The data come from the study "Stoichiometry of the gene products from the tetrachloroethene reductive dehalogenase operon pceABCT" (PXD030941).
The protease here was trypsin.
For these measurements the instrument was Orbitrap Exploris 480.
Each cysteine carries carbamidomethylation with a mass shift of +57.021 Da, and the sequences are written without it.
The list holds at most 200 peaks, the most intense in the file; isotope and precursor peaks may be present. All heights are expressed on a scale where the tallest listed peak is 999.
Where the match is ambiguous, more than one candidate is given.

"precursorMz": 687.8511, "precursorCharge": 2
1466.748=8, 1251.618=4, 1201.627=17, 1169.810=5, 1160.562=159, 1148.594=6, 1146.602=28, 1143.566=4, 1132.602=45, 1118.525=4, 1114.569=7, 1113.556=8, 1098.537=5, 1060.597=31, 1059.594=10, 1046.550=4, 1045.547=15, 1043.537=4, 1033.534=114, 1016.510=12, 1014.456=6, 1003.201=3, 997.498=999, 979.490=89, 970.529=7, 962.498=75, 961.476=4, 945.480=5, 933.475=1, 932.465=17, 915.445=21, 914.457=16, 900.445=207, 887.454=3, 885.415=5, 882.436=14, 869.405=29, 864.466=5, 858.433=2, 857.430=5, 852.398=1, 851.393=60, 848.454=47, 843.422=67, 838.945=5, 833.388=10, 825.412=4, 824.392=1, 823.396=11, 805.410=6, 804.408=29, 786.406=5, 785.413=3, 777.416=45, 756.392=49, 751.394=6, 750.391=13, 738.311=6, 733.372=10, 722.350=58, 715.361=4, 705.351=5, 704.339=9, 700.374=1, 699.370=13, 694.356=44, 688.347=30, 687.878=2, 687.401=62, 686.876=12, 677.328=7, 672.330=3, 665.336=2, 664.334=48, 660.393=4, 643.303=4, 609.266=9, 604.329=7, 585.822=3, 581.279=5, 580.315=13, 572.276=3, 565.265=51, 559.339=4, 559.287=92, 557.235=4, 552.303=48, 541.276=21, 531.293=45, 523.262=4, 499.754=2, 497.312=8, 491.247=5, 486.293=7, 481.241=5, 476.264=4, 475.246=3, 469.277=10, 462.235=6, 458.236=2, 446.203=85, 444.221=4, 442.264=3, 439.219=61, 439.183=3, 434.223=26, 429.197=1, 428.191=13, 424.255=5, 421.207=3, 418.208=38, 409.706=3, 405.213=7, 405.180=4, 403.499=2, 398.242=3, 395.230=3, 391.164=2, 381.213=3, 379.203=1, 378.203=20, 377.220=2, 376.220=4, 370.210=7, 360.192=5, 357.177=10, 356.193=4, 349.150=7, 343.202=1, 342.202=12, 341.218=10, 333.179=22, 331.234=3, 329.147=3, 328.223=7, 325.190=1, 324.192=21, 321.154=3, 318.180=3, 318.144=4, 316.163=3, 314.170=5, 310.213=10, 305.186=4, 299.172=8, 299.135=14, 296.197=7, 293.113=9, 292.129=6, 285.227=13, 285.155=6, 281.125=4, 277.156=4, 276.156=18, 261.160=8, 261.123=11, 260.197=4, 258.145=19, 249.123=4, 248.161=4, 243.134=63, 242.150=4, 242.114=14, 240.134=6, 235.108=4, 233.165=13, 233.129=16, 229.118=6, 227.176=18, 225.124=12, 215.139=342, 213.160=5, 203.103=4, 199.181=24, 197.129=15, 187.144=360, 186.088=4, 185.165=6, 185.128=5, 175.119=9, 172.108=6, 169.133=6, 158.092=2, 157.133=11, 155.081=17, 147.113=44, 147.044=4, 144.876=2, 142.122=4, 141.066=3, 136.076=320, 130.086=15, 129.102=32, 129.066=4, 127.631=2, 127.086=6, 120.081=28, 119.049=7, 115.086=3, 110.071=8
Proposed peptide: TLYPGSGFIYEK - near certain, 99%
Chemical formula: C66H95N13O19
Calculated mass: 1373.6867 Da
Matched intensity: 64%
Bond coverage: 10 of 11
Residues the ladder does not order: T1-L2
Ions assigned:
y1 147.113
y2 276.156
y3 439.219
y4 552.303
y5 699.370
y6 756.392
y7 843.422
y8 900.445
y9 997.498
y10 1160.562
b2 215.139
b3 378.203
b8 823.396
y1-H2O 129.102
y1-NH3 130.086
y2-H2O 258.145
y3-H2O 421.207
y7-H2O 825.412
y8-H2O 882.436
y9-H2O 979.490
y10-NH3++ 572.276
b2-H2O 197.129
b3-H2O 360.192
a2 187.144
internal PG-CO 127.086
internal PG 155.081
internal YP-CO 233.129
internal FI-CO 233.165
internal PGS 242.114
internal YP 261.123
internal FI 261.160
internal LY 277.156
internal SGF 292.129
internal YE 293.113
internal PGSG 299.135
internal YPG 318.144
internal GFI 318.180
internal GSGF 349.150
internal YPGS 405.180
internal SGFI 405.213
internal PGSGF 446.203
internal GFIY 481.241
internal PGSGFI 559.287
immonium F 120.081
immonium Y 136.076
b3 isotope 379.203
y5 isotope 700.374
b8 isotope 824.392